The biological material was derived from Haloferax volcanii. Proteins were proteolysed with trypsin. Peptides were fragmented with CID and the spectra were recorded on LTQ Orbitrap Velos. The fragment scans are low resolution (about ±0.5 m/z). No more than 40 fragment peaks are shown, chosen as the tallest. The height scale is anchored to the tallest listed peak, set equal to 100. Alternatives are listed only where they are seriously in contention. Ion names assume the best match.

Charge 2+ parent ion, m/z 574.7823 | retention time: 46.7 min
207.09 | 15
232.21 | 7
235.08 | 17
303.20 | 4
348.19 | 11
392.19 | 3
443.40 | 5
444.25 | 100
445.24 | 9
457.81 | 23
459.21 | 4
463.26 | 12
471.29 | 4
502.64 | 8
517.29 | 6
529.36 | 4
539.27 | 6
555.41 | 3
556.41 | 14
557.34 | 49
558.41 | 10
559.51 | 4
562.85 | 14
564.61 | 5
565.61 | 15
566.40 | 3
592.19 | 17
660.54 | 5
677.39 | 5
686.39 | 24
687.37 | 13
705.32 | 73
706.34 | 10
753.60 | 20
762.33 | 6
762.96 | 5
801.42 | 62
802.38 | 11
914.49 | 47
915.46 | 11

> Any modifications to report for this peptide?
The answer is no.

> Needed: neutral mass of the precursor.
Mass (neutral) 1147.550 Da, computed as (m/z − 1.00728) × 2.

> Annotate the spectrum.
232.21,y2
444.25,y4
557.34,y5
686.39,y6
801.42,y7
914.49,y8
457.81,y8(2+)
235.08,b2
348.19,b3
463.26,b4
592.19,b5
705.32,b6
392.19,y7-18(2+)
207.09,a2
677.39,a6
565.61,parent-18(2+)
558.41,y5+i
706.34,b6+i
915.46,y8+i

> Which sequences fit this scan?
- AYLDELPDGR	99%

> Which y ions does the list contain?
y2, y4, y5, y6, y7 and y8.